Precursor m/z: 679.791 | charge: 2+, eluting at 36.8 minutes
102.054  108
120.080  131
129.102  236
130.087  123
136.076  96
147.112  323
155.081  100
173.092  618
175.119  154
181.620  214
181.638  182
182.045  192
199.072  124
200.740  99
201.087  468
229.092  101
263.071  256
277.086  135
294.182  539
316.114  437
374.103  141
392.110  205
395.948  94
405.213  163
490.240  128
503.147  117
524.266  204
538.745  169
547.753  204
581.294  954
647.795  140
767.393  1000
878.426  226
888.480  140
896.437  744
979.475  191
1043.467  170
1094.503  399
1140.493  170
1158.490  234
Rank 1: AEDM[Oxidation]ESVGTEFK
Reliability: secure, 99%
PTMs: oxidation on M4
Chemical formula: C56H87N13O24S
Monoisotopic mass: 1357.5708 Da
Share of listed intensity explained: 80%
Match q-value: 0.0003
Precursor neutral mass: 1357.567 Da
Peak labels:
767.39  y7
581.29  y5
896.44  y8
173.09  a2
294.18  y2
201.09  b2
316.11  b3
1094.50  y10-CH4SO
147.11  y1
263.07  internal DM[Oxidation]
129.10  y1-H2O
1158.49  y10
878.43  y8-H2O
392.11  internal EDM[Oxidation]
524.27  y4
979.48  y9-CH4SO
1140.49  y10-H2O
1043.47  y9
405.21  y3-H2O
374.10  internal EDM[Oxidation]-H2O
647.80  p-CH4SO 2+
277.09  internal M[Oxidation]E
120.08  imm F
130.09  y1-NH3
102.05  imm E

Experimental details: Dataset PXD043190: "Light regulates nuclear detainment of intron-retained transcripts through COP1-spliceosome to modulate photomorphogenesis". Sample from Arabidopsis thaliana. Recorded for this sample: genotype: DCS2 overexpression (YFP tag); treatment: immunoprecipitation bait DCS2 (YFP tag). Proteolysis: trypsin. Instrument: Orbitrap Fusion, HCD.